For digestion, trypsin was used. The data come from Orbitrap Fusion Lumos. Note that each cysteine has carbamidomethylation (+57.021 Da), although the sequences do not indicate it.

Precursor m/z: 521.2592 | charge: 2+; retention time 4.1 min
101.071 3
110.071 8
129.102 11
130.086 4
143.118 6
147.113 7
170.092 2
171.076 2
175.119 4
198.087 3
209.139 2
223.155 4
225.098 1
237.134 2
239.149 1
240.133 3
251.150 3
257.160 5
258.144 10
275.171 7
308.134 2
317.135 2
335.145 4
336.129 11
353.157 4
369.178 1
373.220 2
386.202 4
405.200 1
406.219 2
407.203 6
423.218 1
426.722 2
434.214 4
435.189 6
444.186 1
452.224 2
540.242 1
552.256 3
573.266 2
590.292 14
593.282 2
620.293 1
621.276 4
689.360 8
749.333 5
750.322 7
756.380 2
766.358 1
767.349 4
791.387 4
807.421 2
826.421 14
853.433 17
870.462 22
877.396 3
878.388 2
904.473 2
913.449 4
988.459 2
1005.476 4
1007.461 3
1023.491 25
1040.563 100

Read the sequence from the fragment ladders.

The uncharged mass of the precursor at m/z 521.2592 (2+) is 1040.504 Da.

The y series goes from the C-terminus, and its starting value is water plus a proton (19.018):
y1 147.113: +128.095 = K
y2 275.171: +128.058 = Q
y4 590.292: +315.121 = maybe E + W; order not shown
y5 689.360: +99.068 = V
y6 826.421: +137.061 = H
y7 913.449: +87.028 = S
Gap between the last y ion and the whole peptide (MH+): 128.06 = Q

The b ladder begins at 1.007 (a proton) and is read from the N-terminus:
b? 353.157: +352.150 = a stretch that the mass alone does not identify
b? 452.224: +99.067 = V
b? 767.349: +315.125 = maybe E + W; order not shown
(MH+ - H2O) less the final b ion: 256.15 = maybe K + Q; order not shown

So far the sequence reads QSHV<gap 315.125>QK, with masses in place of the unread parts.

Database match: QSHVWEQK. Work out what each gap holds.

315.125: WE, 315.122 by calculation
Peptide mass: 1040.504 Da (calculated).

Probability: 0.99
Annotated peaks:
147.113	y1
275.171	y2
590.292	y4
689.360	y5
826.421	y6
913.449	y7
353.157	b3
452.224	b4
767.349	b6
129.102	y1-H2O
130.086	y1-NH3
257.160	y2-H2O
258.144	y2-NH3
386.202	y3-H2O
573.266	y4-NH3
405.200	y6-NH3²⁺
198.087	b2-H2O
335.145	b3-H2O
336.129	b3-NH3
434.214	b4-H2O
620.293	b5-H2O
621.276	b5-NH3
749.333	b6-H2O
750.322	b6-NH3
877.396	b7-H2O
101.071	a1
444.186	internal WEQ
552.256	internal HVWE
110.071	immonium H